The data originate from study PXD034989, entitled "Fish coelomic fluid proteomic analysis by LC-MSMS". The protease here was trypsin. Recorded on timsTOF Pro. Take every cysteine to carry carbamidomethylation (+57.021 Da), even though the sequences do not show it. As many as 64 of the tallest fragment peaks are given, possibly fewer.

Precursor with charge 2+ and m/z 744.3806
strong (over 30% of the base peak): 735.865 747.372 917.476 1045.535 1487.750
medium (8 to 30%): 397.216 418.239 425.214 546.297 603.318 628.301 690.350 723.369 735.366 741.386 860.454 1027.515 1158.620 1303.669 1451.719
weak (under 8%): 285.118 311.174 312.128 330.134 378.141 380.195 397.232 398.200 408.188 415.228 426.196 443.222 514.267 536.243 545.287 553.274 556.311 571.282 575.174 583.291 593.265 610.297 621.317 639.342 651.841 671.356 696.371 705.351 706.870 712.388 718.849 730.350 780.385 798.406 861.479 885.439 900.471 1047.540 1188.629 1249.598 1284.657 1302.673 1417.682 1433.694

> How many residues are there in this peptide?
A total of 16 residues.

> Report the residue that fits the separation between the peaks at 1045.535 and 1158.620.
The peaks are 113.085 apart, matching leucine or isoleucine (L/I) with residue mass 113.084.

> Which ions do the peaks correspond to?
ion	m/z
y4	418.239
y5 +Q	546.297
y6 +G	603.318
y7 +S	690.350
y8 +G	747.372
y9 +L	860.454
y10 +G	917.476
y11 +Q	1045.535
y12 +I	1158.620
y14 +GS	1302.673
y14++	651.841
b5	443.222
b6 +Q	571.282
b7 +G	628.301
b8 +L	741.386
b9 +G	798.406
b10 +S	885.439
y8-NH3	730.350
y11-H2O	1027.515
y11-H2O++	514.267
y14-H2O	1284.657
b4-H2O	312.128
b5-H2O	425.214
b5-NH3	426.196
b6-H2O	553.274
b7-H2O	610.297
b8-H2O	723.369
a5	415.228
p-H2O++	735.366
p-NH3++	735.865
p	1487.750

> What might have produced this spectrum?
GQGSIQGLGSGQGSVR
Confidence in the match: 99%

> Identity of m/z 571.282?
The annotation at m/z 571.282 is b6, which stands for the first 6 residues (GQGSIQ), charge 1+.

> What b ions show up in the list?
b5, b6, b7, b8, b9 and b10.